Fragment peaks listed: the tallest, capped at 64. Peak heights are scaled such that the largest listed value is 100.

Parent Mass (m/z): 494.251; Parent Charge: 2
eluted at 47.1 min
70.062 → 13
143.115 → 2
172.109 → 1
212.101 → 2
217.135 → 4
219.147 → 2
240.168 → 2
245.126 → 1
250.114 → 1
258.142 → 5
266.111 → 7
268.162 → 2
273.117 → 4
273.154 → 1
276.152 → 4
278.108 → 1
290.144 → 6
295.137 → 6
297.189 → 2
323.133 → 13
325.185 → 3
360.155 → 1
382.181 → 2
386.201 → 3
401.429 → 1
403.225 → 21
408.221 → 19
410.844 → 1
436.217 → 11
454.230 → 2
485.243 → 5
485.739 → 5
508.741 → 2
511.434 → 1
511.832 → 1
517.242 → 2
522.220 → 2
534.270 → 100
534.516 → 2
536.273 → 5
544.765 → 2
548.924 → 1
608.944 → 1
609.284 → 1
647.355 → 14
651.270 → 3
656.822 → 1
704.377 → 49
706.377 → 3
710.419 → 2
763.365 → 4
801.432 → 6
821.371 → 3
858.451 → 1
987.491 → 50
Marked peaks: y2 +DR = 290.14, y4 +ML = 534.27, y5 +I = 647.36, y6 +G = 704.38, y7 +P = 801.43, y8 +G = 858.45, b5 = 454.23, y2-NH3 = 273.12, y3-NH3 = 386.20, y4-NH3 = 517.24, b3-H2O = 266.11, b4-H2O = 323.13, b5-H2O = 436.22, parent-H2O 2+ = 485.24, parent-NH3 2+ = 485.74, parent = 987.49, internal-GPG = 212.10, internal-GPGI = 325.19
Top candidate: EGPGIMLDR
Probability: 0.99
Modifications: none | Elemental formula: C41H70N12O14S | Calculated monoisotopic mass: 986.4855 Da | Explained intensity: 69% | Bond coverage: 6 of 8 | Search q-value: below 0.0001 | Protein's organism: Cuniculiplasma divulgatum | Measured neutral mass: 986.487 Da | Order taken from the database: M6-L7, D8-R9

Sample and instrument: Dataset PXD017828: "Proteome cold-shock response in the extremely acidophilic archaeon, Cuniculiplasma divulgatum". The biological source of the sample is Cuniculiplasma divulgatum. Cells bead-beaten in ammonium bicarbonate with protease inhibitors; RapiGest denaturation, DTT/iodoacetamide, overnight trypsin digestion; glycophosphorylase B standard spiked; nanoACQUITY UPLC with SYNAPT G2-Si label-free quantification. Experimental condition: strain: S5 (JCM 30642T); material: cells; medium: modified DSMZ medium 88. Protease for the digest: trypsin.